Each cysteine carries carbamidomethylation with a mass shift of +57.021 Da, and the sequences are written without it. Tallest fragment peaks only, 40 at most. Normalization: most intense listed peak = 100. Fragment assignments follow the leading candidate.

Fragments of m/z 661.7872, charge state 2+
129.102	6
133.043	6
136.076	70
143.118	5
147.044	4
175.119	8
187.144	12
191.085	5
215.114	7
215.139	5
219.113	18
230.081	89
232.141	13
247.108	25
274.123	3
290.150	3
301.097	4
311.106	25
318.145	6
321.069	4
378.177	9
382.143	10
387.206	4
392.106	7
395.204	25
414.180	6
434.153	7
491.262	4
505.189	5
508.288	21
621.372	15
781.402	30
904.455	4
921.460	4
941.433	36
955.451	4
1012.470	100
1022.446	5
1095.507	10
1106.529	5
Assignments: {"232.141": "y2 +RG", "395.204": "y3 +Y", "508.288": "y4 +L", "621.372": "y5 +L", "781.402": "y6 +C", "941.433": "y7 +C", "1012.470": "y8 +A", "311.106": "b2 +YM(+15.99)", "382.143": "b3 +A", "215.114": "y2-NH3", "378.177": "y3-NH3", "491.262": "y4-NH3", "1095.507": "y9-CH4SO", "247.108": "b2-CH4SO", "318.145": "b3-CH4SO", "274.123": "internal-CL", "321.069": "internal-CC", "387.206": "internal-CLL", "392.106": "internal-ACC", "434.153": "internal-CCL", "505.189": "internal-ACCL", "133.043": "C(cam) immonium", "136.076": "Y immonium"}
Possible peptides:
  YM(+15.99)ACCLLYRG (confidence 99%)
Modifications: oxidation on M2 | Formula: C56H87N15O16S3 | Precursor mass error: -1.4 ppm | Cleavages seen: 7 of 9

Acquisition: In terms of species, the sample is from Homo sapiens. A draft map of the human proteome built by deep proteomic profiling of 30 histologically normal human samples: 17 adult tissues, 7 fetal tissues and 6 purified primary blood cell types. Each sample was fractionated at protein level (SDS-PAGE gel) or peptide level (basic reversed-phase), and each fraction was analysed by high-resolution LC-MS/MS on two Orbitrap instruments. Sample details: clinical group: histologically normal; time: adult; material: frontal cortex; extract: SDS-PAGE gel protein fractionation; method: gel fractionation, LTQ Orbitrap Elite; fraction: 15. The fragments were produced by HCD.